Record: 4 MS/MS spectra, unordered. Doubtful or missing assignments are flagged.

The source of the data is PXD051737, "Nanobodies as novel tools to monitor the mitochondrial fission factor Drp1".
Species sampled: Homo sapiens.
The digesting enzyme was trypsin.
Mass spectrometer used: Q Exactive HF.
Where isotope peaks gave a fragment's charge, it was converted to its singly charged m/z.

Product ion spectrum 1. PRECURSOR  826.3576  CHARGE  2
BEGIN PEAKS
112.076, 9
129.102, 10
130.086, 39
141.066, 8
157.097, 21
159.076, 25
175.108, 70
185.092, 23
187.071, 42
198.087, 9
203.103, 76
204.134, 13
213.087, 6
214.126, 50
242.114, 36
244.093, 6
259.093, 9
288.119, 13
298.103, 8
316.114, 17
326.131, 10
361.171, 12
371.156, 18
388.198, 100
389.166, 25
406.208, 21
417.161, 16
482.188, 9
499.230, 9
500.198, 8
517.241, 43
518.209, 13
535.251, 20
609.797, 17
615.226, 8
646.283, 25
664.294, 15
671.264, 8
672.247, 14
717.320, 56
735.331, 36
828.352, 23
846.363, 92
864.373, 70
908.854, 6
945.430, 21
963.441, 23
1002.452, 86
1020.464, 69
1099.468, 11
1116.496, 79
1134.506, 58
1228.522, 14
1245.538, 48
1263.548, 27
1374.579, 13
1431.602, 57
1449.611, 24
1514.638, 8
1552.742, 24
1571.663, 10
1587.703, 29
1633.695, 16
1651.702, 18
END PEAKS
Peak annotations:
* 204.134 = y2
* 406.208 = y3
* 535.251 = y4
* 664.294 = y5
* 735.331 = y6
* 864.373 = y7
* 963.441 = y8
* 1020.464 = y9
* 1134.506 = y10
* 1263.548 = y11
* 1449.611 = y13
* 203.103 = b2
* 389.166 = b4
* 518.209 = b5
* 129.102 = y1-H2O
* 130.086 = y1-NH3
* 388.198 = y3-H2O
* 517.241 = y4-H2O
* 646.283 = y5-H2O
* 717.320 = y6-H2O
* 846.363 = y7-H2O
* 945.430 = y8-H2O
* 1002.452 = y9-H2O
* 1116.496 = y10-H2O
* 1245.538 = y11-H2O
* 1374.579 = y12-H2O
* 1431.602 = y13-H2O
* 185.092 = b2-H2O
* 242.114 = b3-H2O
* 371.156 = b4-H2O
* 500.198 = b5-H2O
* 615.226 = b6-NH3
* 671.264 = b7-H2O
* 672.247 = b7-NH3
* 175.108 = a2
* 361.171 = a4
* 1651.702 = prec
* 141.066 = TG-H2O internal
* 157.097 = GV internal
* 159.076 = TG internal
* 187.071 = GE internal
* 244.093 = EN internal
* 259.093 = EE internal
* 288.119 = TGE internal
* 298.103 = GEE-H2O internal
* 316.114 = GEE internal
* 417.161 = TGEE internal
Top candidate: TTGEENGVEAEEW(ox)GK (prob. 90%)
Calculated monoisotopic mass: 1650.7009 Da | Observed mass: 1650.701 Da

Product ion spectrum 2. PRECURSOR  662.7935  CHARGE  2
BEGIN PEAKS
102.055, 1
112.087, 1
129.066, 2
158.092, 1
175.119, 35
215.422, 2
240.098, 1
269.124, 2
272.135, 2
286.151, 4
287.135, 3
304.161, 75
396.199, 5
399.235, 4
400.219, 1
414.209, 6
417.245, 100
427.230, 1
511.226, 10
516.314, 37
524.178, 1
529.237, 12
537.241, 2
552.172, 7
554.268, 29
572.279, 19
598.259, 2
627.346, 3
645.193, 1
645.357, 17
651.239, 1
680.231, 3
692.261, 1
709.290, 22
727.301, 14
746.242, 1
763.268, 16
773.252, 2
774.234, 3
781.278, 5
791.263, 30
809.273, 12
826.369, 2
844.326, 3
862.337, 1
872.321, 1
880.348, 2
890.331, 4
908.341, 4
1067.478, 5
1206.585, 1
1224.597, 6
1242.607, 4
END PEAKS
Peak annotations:
* 175.119 = y1
* 304.161 = y2
* 417.245 = y3
* 516.314 = y4
* 645.357 = y5
* 1067.478 = y8
* 414.209 = b3
* 529.237 = b4
* 680.231 = b5
* 809.273 = b6
* 908.341 = b7
* 158.092 = y1-NH3
* 286.151 = y2-H2O
* 287.135 = y2-NH3
* 399.235 = y3-H2O
* 400.219 = y3-NH3
* 627.346 = y5-H2O
* 240.098 = b2-H2O
* 396.199 = b3-H2O
* 791.263 = b6-H2O
* 890.331 = b7-H2O
* 102.055 = a1
* 781.278 = a6
* 880.348 = a7
* 272.135 = RD internal
* 552.172 = RDC(triox)E internal
* 112.087 = imm. R-NH3
Top candidate: EQRDC(triox)EVIER (prob. 90%)
Calculated monoisotopic mass: 1323.5725 Da | Observed mass: 1323.572 Da

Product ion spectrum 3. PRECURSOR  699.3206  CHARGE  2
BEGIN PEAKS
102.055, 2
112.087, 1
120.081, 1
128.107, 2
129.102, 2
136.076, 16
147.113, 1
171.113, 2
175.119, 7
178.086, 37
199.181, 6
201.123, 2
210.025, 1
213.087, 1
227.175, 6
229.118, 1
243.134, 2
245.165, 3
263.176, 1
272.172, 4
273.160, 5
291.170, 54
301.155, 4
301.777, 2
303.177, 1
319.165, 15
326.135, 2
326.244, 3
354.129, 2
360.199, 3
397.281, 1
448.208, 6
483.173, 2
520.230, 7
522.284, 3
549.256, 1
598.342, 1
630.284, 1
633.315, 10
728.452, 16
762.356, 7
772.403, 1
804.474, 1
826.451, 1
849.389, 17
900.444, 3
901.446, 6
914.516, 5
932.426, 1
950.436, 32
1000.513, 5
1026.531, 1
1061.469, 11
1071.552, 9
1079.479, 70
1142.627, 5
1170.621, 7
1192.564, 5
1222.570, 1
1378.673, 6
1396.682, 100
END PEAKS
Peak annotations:
* 175.119 = y1
* 303.177 = y3
* 360.199 = y4
* 520.230 = y5
* 633.315 = y6
* 762.356 = y7
* 849.389 = y8
* 950.436 = y9
* 1079.479 = y10
* 1192.564 = y11
* 319.165 = b2
* 448.208 = b3
* 549.256 = b4
* 932.426 = y9-H2O
* 1061.469 = y10-H2O
* 301.155 = b2-H2O
* 178.086 = a1
* 291.170 = a2
* 243.134 = IE internal
* 102.055 = imm. E
* 112.087 = imm. R-NH3
* 136.076 = imm. Y
Top candidate: (ac)-YIETSELC(cam)GGAR (prob. 80%); alternatively other (prob. 20%)
Observed mass: 1396.627 Da

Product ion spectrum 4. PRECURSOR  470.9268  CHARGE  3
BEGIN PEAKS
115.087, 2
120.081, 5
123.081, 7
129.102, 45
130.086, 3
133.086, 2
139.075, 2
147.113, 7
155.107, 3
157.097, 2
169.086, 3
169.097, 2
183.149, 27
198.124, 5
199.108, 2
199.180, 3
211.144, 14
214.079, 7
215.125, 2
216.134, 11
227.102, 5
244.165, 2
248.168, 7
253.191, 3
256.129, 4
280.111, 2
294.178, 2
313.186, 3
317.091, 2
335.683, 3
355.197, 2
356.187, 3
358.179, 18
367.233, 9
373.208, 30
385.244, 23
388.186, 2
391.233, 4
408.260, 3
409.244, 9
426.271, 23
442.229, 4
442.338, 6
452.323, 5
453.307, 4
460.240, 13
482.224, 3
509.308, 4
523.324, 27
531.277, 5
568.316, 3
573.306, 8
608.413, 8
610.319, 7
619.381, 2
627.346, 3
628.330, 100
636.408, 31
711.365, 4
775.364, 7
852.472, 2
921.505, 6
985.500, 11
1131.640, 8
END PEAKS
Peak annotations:
* 147.113 = y1
* 373.208 = y3
* 460.240 = y4
* 531.277 = y5
* 628.330 = y6
* 775.364 = y7
* 388.186 = y7++
* 985.500 = y9
* 216.134 = b2
* 313.186 = b3
* 157.097 = b3++
* 426.271 = b4
* 523.324 = b5
* 636.408 = b6
* 568.316 = b11++
* 129.102 = y1-H2O
* 130.086 = y1-NH3
* 355.197 = y3-H2O
* 442.229 = y4-H2O
* 610.319 = y6-H2O
* 711.365 = y7-CH4SO
* 356.187 = y7-CH4SO++
* 921.505 = y9-CH4SO
* 1131.640 = y11-CH4SO
* 198.124 = b2-H2O
* 199.108 = b2-NH3
* 408.260 = b4-H2O
* 409.244 = b4-NH3
* 619.381 = b6-NH3
* 608.413 = a6
* 169.097 = PA internal
* 183.149 = PI-CO internal
* 211.144 = PI internal
* 227.102 = PQ(deam) internal
* 256.129 = PAS internal
* 358.179 = PIM(ox) internal
* 482.224 = PASPQ(deam) internal
Top candidate: SKPIPIM(ox)PASPQ(deam)K (prob. 98%)
Calculated monoisotopic mass: 1409.7588 Da | Observed mass: 1409.759 Da